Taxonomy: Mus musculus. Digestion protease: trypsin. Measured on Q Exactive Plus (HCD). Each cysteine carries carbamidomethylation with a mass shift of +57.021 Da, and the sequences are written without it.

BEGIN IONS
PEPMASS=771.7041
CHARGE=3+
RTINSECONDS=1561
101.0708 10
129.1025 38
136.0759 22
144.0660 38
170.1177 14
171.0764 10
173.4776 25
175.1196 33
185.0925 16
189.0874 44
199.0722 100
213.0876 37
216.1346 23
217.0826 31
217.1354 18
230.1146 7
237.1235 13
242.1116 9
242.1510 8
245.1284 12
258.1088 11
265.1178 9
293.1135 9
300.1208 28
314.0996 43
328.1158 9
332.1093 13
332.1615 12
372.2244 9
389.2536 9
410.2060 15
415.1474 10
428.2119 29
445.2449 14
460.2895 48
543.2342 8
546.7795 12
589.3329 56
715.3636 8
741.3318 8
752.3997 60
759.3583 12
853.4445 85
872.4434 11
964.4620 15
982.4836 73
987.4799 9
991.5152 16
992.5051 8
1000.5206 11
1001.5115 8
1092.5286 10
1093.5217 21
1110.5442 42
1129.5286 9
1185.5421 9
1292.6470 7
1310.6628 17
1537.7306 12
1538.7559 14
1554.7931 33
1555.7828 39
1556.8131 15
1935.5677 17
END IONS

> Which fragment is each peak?
mz,ion
175.12,y1 +R
389.25,y2 +K[hydroxyisobutyryl]
460.29,y3 +A
589.33,y4 +E
752.40,y5 +Y
853.44,y6 +T
982.48,y7 +E
1110.54,y8 +Q
1310.66,y10 +SL
1554.79,y12 +PF
217.08,b2 +DT
332.11,b3 +D
372.22,y2-NH3
1092.53,y8-H2O
1093.52,y8-NH3
546.78,y8-H2O++
1292.65,y10-H2O
199.07,b2-H2O
314.10,b3-H2O
1185.54,b11-H2O
189.09,a2
185.09,internal-DP-CO
213.09,internal-DP
216.13,internal-SK
217.14,internal-PF-CO
230.11,internal-QE-CO
237.12,internal-TY-CO
242.15,internal-LQ
245.13,internal-PF
258.11,internal-QE
265.12,internal-TY
293.11,internal-YE
300.12,internal-PDS
328.12,internal-DPD
332.16,internal-PFS
415.15,internal-DPDS
445.24,internal-PFSL
101.07,Imm-Q
136.08,Imm-Y

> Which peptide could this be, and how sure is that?
DTDPDSKPFSLQETYEAK[hydroxyisobutyryl]R (strong, 90%)

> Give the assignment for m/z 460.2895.
m/z 460.2895 is identified as y3, representing the last 3 residues (AKR), charge 1+.

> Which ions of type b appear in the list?
b2 and b3.